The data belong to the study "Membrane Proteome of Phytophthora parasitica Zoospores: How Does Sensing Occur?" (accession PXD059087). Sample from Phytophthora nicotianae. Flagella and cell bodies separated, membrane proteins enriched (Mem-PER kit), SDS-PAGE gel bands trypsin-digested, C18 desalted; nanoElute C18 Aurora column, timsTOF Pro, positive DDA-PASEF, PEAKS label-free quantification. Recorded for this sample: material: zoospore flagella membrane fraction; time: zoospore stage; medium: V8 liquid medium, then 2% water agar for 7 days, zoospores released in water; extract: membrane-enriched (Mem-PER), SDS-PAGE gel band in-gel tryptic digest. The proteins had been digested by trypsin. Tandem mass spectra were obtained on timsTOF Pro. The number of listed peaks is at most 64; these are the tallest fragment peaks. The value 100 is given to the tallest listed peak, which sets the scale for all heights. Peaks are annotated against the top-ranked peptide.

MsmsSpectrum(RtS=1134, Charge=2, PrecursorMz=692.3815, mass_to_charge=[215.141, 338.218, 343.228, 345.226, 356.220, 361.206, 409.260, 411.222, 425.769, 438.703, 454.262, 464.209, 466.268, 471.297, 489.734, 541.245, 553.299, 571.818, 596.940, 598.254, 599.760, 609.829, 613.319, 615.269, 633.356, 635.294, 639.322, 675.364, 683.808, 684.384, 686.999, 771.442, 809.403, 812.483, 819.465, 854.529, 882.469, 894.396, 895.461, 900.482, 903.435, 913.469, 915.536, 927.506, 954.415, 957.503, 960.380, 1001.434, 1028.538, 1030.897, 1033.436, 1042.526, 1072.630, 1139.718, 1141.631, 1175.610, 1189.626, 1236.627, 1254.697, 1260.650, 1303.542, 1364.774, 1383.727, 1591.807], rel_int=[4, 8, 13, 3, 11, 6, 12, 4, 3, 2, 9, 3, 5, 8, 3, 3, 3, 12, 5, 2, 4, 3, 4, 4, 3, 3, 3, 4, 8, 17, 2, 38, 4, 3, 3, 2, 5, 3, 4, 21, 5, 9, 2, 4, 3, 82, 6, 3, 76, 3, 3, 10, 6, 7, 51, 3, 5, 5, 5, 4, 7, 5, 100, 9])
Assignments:
| m/z | ion |
|---|---|
| 343.228 | y3 +PVK |
| 471.297 | y4 +Q |
| 771.442 | y7 +SNV |
| 900.482 | y8 +E |
| 957.503 | y9 +G |
| 1028.538 | y10 +A |
| 1141.631 | y11 +L |
| 1254.697 | y12 +I |
| 356.220 | b3 +EIL |
| 613.319 | b6 +AGE |
| 913.469 | b9 +SNV |
| 454.262 | y4-NH3 |
| 882.469 | y8-H2O |
| 466.268 | b5-H2O |
| 895.461 | b9-H2O |
| 215.141 | a2 |
Rank 1: EILAGESNVQPVK (prob. 0.99)
Calculated mass: 1382.7405 Da; Precursor mass error: +5.7 ppm; Intensity explained: 51%; Cleavages seen: 8 of 12; Protein: Serine/threonine-protein phosphatase (AM587_10017280, W2L753); Residues: 37-49; Residues whose order the peaks leave open: S7-V9, P11-K13